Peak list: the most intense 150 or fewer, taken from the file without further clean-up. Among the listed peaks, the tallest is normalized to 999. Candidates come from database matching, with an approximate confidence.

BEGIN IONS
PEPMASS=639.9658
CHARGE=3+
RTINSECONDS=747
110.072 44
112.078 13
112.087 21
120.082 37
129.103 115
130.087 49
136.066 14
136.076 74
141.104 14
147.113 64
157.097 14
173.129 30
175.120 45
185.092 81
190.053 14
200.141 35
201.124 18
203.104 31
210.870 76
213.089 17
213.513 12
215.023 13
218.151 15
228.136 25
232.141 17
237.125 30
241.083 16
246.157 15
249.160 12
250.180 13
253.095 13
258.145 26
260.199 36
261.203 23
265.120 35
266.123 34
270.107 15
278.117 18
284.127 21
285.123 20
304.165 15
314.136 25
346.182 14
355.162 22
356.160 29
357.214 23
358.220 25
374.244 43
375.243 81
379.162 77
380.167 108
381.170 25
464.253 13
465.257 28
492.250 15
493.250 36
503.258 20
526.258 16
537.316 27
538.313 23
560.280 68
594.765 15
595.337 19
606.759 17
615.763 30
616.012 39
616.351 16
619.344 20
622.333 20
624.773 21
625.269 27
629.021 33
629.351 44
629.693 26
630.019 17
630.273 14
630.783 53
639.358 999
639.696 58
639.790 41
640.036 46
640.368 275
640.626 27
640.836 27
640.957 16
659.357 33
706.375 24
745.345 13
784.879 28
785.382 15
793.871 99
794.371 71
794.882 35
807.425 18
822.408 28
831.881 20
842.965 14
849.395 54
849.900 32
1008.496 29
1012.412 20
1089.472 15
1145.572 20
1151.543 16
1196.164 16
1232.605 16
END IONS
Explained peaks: 793.87 y14++; 185.09 b2-H2O; 794.37 y14++ M+1; 849.40 y15-H2O++; 175.12 y1; 110.07 immonium H; 849.90 y15-H2O++ M+1; 203.10 b2; 1008.50 y9; 784.88 y14-H2O++; 314.14 b3-H2O; 706.38 y6; 355.16 internal PEQ; 112.09 immonium R-NH3; 1145.57 y10; 619.34 y5; 807.43 y7; 606.76 b11++; 1232.61 y11; 785.38 y14-H2O++ M+1; 304.17 y2; 745.35 y13++
Proposed sequence: TTEPEQSHSNTSTLTER (99%)
Modified residues: none
Molecular formula: C76H124N24O34
Theoretical neutral mass: 1916.8712 Da
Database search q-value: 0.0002
Measured neutral mass: 1916.876 Da

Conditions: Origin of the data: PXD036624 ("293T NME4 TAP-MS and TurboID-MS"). In terms of species, the sample is from Homo sapiens. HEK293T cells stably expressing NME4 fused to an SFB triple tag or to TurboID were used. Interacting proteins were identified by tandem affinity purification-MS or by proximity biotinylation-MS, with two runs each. Enzyme: trypsin. Mass spectrometer: Q Exactive HF. Fragmentation method: HCD.